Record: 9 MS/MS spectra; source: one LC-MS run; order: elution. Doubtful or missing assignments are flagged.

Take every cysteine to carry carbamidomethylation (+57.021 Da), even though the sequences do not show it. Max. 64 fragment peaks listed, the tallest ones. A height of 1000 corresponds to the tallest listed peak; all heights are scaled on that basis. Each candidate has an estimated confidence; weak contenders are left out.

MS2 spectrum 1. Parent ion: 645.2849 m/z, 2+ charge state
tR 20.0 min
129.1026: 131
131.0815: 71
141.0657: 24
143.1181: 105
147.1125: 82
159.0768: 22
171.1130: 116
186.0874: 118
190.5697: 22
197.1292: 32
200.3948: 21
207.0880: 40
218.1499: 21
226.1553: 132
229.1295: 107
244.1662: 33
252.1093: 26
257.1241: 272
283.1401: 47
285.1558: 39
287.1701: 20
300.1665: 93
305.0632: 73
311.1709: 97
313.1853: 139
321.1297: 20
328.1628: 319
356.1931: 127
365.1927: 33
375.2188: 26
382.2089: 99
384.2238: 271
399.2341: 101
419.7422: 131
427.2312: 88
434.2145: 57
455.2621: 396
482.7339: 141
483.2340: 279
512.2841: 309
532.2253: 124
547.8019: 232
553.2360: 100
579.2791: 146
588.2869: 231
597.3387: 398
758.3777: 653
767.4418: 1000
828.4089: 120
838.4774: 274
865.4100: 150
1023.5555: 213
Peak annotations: nothing assigned
Match: no confident match

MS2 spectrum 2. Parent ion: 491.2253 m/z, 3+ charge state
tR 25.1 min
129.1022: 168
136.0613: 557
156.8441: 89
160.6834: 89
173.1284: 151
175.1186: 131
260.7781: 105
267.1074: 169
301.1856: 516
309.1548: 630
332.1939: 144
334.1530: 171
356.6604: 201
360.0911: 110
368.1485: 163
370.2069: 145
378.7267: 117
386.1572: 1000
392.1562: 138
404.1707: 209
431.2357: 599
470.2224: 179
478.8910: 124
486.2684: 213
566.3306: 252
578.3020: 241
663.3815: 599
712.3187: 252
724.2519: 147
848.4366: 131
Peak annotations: nothing assigned
Match: unknown

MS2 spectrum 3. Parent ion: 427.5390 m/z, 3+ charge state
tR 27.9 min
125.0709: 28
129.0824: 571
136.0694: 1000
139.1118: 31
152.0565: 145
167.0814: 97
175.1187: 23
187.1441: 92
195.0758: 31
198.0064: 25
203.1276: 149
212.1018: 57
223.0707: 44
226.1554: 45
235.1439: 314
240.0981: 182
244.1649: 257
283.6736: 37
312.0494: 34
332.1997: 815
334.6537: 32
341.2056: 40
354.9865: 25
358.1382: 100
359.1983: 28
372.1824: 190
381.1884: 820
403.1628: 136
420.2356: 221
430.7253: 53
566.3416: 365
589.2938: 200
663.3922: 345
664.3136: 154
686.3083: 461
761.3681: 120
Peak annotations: nothing assigned
Match: unassigned

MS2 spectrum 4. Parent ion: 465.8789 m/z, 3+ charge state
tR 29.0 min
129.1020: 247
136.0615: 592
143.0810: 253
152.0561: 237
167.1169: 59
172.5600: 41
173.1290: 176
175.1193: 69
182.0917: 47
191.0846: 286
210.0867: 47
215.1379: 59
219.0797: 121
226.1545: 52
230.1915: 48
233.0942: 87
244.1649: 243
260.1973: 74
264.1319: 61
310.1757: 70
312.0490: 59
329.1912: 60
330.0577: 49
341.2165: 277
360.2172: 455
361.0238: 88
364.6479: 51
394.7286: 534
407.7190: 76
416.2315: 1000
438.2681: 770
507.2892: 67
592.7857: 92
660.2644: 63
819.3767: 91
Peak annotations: nothing assigned
Match: no reliable match

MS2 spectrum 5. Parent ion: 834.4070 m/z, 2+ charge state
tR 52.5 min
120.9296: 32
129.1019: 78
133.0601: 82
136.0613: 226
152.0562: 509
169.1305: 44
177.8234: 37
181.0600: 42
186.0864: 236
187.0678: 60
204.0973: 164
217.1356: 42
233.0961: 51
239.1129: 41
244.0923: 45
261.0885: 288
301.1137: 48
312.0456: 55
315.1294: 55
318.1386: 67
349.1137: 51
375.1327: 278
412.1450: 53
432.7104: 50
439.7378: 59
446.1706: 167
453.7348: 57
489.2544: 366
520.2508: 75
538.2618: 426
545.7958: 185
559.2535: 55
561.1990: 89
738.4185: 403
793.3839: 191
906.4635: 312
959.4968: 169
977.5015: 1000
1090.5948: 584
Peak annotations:
* 793.3839 = y7
* 906.4635 = y8
Match: KM(ox)EVEELS(ph)PLALGR - 0.45; something else - 0.55

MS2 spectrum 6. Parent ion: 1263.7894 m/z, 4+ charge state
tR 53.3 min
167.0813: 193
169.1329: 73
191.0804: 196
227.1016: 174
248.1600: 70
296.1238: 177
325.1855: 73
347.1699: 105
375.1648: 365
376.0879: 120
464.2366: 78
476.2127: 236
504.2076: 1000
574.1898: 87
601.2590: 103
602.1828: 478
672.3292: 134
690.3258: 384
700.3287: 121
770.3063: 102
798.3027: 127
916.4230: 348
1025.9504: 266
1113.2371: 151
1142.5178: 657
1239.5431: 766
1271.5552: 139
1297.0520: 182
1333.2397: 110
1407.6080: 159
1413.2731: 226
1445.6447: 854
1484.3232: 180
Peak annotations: nothing assigned
Match: unknown

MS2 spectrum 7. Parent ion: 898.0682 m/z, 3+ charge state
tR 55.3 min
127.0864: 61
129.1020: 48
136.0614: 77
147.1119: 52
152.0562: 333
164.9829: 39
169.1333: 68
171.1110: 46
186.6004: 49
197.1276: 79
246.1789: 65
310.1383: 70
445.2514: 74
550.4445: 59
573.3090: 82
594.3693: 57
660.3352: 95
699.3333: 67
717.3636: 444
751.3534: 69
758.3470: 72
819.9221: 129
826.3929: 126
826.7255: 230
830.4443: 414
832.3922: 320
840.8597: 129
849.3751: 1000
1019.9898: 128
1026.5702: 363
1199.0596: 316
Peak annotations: nothing assigned
Match: none found

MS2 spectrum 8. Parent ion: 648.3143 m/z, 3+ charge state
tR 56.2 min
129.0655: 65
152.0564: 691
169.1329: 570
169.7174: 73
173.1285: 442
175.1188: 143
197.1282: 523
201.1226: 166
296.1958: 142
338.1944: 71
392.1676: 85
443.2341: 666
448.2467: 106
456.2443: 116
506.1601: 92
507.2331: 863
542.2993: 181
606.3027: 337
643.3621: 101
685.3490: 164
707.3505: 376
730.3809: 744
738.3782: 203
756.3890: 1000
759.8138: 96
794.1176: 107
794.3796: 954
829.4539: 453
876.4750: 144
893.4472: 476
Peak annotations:
* 169.1329 = PV-CO internal
* 173.1285 = a2
* 175.1188 = y1
* 197.1282 = PV internal
* 201.1226 = b2
* 296.1958 = PVV internal
* 443.2341 = y4-CH4SO
* 507.2331 = y4
* 542.2993 = y5-CH4SO
* 606.3027 = y5
* 685.3490 = b7-H3PO4
* 707.3505 = y6
* 730.3809 = y7-CH4SO
* 756.3890 = b8-H3PO4
* 794.3796 = y7
* 829.4539 = y8-CH4SO
* 893.4472 = y8
Match: SLSSS(ph)LQAPVVSTVGM(ox)QR - 0.35; SLSS(ph)SLQAPVVSTVGM(ox)QR - 0.30; SLS(ph)SSLQAPVVSTVGM(ox)QR - 0.30
The peaks do not settle the modification site.

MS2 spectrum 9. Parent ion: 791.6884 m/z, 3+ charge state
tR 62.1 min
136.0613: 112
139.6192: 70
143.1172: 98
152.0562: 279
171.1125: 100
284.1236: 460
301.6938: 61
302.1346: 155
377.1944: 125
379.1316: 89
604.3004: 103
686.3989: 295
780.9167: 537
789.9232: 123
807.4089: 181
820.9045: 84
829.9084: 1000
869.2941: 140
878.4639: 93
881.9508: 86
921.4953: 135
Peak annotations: nothing assigned
Match: none found

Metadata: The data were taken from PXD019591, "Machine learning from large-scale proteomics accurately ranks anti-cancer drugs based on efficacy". The origin of the sample is Homo sapiens. Proteomic and phosphoproteomic profiling of a panel of AML, esophageal and hepatocellular carcinoma cell lines, each grown in three independent cultures, to train a machine learning model that ranks anti-cancer drugs by efficacy. Runs are basal profiles without drug treatment. Urea lysis, trypsin digestion, Oasis HLB desalting, TiO2 phosphopeptide enrichment; LC-MS/MS on Dionex UltiMate 3000 with Q Exactive Plus, 60 min gradient, data-dependent HCD acquisition. Experimental condition: material: cancer cell line. Digestion enzyme: trypsin. Instrument | Q Exactive Plus.